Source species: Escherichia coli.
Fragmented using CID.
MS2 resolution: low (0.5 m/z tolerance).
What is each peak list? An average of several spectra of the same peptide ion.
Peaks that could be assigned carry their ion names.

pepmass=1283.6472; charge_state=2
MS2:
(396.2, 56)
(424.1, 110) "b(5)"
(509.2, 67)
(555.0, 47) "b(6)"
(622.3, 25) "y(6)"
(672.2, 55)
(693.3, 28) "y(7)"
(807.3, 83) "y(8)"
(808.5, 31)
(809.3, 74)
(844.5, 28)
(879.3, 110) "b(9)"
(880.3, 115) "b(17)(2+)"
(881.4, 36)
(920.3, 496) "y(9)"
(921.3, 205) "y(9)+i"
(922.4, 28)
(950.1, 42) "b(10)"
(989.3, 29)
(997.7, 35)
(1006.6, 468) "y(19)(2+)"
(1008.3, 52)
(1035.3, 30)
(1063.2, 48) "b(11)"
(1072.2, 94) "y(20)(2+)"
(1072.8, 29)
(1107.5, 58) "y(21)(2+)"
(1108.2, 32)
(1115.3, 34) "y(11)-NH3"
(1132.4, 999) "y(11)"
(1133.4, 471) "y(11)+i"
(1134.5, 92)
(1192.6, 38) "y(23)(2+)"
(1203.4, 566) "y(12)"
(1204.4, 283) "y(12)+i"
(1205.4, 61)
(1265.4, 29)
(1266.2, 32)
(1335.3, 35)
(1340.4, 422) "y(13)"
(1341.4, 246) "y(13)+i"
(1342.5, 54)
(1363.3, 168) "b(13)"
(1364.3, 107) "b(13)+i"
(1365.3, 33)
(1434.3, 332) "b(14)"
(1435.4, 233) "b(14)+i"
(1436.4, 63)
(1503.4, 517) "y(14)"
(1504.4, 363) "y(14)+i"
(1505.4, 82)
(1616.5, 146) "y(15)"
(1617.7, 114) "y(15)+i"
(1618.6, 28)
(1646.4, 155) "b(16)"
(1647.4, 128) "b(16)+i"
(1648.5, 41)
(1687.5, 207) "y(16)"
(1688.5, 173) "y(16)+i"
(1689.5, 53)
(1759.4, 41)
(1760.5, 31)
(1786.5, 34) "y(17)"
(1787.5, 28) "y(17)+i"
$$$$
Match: Q(pyro)AGIAMPQVAIYHAPDINAFATGAR (0.99)
Mods: cyclisation to pyroglutamate on Q1 | Matched intensity: 86% | Organism: Escherichia coli | Residues whose order the peaks leave open: Q1-A2, G3-I4, P7-Q8, P15-D16, F20-R25